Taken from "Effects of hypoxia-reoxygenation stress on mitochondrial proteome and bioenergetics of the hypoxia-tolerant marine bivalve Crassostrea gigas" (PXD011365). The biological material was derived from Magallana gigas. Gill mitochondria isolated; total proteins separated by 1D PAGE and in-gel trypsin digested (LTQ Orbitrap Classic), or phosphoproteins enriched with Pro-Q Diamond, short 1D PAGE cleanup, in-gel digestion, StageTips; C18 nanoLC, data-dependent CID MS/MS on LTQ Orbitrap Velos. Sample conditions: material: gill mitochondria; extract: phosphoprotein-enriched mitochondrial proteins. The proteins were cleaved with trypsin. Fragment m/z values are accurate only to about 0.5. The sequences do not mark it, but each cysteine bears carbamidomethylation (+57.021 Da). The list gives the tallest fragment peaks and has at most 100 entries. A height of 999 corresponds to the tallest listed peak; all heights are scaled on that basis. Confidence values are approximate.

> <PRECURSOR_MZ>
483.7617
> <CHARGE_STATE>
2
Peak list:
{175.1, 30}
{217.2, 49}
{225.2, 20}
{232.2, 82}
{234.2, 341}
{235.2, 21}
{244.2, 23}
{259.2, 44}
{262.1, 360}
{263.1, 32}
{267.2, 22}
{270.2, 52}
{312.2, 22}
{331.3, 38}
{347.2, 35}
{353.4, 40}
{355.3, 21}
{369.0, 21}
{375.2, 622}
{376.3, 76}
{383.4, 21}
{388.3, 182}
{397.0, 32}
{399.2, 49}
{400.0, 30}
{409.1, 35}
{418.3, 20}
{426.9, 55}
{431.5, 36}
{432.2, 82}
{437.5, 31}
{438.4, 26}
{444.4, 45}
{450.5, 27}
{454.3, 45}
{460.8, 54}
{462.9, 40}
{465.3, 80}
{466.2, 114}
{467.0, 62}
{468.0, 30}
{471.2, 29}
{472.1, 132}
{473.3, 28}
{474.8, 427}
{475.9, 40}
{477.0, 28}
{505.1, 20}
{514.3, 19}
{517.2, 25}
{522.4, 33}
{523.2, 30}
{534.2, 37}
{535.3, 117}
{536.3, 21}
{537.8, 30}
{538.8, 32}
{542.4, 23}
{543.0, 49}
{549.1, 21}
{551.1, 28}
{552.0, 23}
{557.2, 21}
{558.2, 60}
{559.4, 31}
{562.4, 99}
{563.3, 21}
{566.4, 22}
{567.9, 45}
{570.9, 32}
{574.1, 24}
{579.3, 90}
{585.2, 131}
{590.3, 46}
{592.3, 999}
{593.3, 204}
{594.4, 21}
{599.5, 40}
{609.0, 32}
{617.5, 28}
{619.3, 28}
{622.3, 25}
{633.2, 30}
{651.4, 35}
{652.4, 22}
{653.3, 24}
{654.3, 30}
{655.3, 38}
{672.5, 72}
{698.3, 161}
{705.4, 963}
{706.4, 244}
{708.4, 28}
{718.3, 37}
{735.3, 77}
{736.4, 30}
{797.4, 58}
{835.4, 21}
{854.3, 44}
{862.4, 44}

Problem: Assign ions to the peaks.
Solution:
y1 175.1
y2 232.2
a2 234.2
b2-18 244.2
b2 262.1
y3 331.3
a3 347.2
b3 375.2
b3 isotope 376.3
y4 388.3
b4 432.2
precursor-18^2 474.8
y5 535.3
y5 isotope 536.3
b5 579.3
y6 592.3
y6 isotope 593.3
b6-17 619.3
y7 705.4
y7 isotope 706.4
b7-17 718.3
b7 735.3
b7 isotope 736.4

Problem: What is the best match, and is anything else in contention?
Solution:
1. NFIGFGVGR - almost certain

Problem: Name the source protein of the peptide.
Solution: Cytochrome P450 2D14 (CGI_10014162, K1Q9W0), residues 457 to 465 (not unique: other genes encoding it, 8).

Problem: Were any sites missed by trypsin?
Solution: No missed cleavages.

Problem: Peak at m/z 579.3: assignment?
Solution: The ion b5 accounts for m/z 579.3: the first 5 residues (NFIGF), charge 1+.